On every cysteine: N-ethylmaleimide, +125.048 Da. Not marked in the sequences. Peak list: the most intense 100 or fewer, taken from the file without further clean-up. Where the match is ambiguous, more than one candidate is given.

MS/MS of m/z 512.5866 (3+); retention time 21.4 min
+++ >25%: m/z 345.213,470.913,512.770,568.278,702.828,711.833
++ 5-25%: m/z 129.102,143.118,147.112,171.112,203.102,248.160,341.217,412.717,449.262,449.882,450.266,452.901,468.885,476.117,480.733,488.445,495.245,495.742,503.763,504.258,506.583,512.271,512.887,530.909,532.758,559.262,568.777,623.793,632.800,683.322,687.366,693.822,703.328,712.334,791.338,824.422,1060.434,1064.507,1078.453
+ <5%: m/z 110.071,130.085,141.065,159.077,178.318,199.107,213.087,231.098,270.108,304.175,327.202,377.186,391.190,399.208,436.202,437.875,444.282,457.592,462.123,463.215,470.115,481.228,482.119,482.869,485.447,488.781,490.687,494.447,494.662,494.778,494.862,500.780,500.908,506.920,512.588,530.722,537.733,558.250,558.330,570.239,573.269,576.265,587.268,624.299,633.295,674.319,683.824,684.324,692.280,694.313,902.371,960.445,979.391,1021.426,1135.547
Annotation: 110.071 = imm(H), 129.102 = y1-H2O, 130.085 = y1-NH3, 141.065 = internal-GT-H2O, 143.118 = a2, 147.112 = y1, 159.077 = internal-GT, 171.112 = b2, 199.107 = internal-PT, 203.102 = internal-TE-CO, 213.087 = internal-TE-H2O, 231.098 = internal-TE, 248.160 = y2, 327.202 = y3-H2O, 345.213 = y3, 412.717 = y7 2+, 444.282 = y4, 480.733 = y8-NH3 2+, 506.583 = precursor-H2O 3+, 506.920 = precursor-H2O 3+ isotope, 512.588 = precursor 3+, 532.758 = y9 2+, 537.733 = b10-H2O 2+, 568.278 = y10 2+, 568.777 = y10 2+ isotope, 587.268 = b11-H2O 2+, 623.793 = y11-H2O 2+, 624.299 = y11-H2O 2+ isotope, 632.800 = y11 2+, 674.319 = y12-H2O 2+, 683.322 = y12 2+, 683.824 = y12 2+ isotope, 684.324 = y12 2+ 2nd isotope, 687.366 = y6, 694.313 = b7-H2O, 702.828 = y13-H2O 2+, 703.328 = y13-H2O 2+ isotope, 711.833 = y13 2+, 712.334 = y13 2+ isotope, 824.422 = y7, 960.445 = y8-NH3, 1064.507 = y9, 1135.547 = y10
Proposed sequence: LGTEASH(+15.99)HENVPTK
Estimated probability: 75%

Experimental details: The study covers Yarrowia lipolytica and Rhodotorula toruloides. Sample conditions: strain: IFO0880; material: cells; method: label-free data-dependent acquisition, Orbitrap Fusion Lumos. Cleavage enzyme: trypsin. Fragmentation mode: HCD.